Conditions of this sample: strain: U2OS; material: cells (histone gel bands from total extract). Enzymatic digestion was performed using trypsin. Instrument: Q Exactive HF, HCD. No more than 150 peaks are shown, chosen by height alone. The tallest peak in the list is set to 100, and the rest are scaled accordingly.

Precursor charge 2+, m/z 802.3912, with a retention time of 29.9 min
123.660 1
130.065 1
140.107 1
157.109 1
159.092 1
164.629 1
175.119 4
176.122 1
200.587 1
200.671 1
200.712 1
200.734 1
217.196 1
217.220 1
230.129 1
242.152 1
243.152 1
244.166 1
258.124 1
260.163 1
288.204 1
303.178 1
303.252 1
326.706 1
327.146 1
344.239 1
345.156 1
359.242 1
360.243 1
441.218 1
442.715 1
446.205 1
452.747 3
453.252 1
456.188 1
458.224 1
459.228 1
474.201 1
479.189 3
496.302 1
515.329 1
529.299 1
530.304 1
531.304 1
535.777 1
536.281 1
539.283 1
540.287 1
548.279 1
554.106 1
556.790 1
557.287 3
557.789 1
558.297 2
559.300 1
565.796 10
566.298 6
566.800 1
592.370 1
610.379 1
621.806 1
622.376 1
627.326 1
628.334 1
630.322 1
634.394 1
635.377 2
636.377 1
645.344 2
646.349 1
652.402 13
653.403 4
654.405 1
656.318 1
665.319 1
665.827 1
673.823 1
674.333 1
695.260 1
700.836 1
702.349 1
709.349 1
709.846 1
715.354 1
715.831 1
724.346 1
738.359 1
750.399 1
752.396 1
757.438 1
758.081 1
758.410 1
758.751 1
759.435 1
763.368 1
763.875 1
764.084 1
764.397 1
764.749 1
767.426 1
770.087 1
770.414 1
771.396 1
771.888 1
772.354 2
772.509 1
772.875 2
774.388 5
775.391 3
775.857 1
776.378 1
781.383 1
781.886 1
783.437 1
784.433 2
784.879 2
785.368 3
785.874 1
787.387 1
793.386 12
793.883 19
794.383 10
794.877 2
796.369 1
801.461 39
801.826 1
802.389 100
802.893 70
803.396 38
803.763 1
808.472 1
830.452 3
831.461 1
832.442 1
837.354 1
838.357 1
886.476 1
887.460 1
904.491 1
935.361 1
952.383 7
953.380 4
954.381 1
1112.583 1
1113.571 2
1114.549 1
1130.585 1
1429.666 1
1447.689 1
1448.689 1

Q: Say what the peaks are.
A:
y1-H2O: 157.109
imm W: 159.092
y1: 175.119
y1 iso1: 176.122
a2: 230.129
b2: 258.124
b3-H2O: 327.146
b3: 345.156
y2: 359.242
y2 iso1: 360.243
a4: 446.205
y6(2+): 452.747
y6(2+) iso1: 453.252
b4-H2O: 456.188
b4: 474.201
PEHD internal: 479.189
y8-H2O(2+): 556.790
y8-NH3(2+): 557.287
y8-NH3(2+) iso1: 557.789
y8(2+): 565.796
y8(2+) iso1: 566.298
y8(2+) iso2: 566.800
y9-NH3(2+): 621.806
y9(2+): 630.322
y4-H2O: 634.394
y4-NH3: 635.377
y4-NH3 iso1: 636.377
y4: 652.402
y4 iso1: 653.403
y4 iso2: 654.405
y10-NH3(2+): 665.319
y10-NH3(2+) iso1: 665.827
y11-NH3(2+): 700.836
y11(2+): 709.349
y11(2+) iso1: 709.846
y5-NH3: 750.399
y5: 767.426
PEHDHR internal: 772.354
precursor-H2O(2+): 793.386
precursor-NH3(2+): 793.883
precursor-NH3(2+) iso1: 794.383
precursor(2+): 802.389
precursor(2+) iso1: 802.893
precursor(2+) iso2: 803.396
b7: 837.354
b7 iso1: 838.357
y6-H2O: 886.476
y6-NH3: 887.460
y6: 904.491
b8: 952.383
b8 iso1: 953.380
b8 iso2: 954.381
y8-H2O: 1112.583
y8: 1130.585
b11: 1429.666

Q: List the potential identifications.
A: WASEPEHDHRK(prop)R [very likely]

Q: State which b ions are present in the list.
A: b2, b3, b4, b7, b8 and b11.

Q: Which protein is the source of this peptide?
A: Cytochrome c1, heme protein, mitochondrial (CYC1, P08574), residues 276 to 287.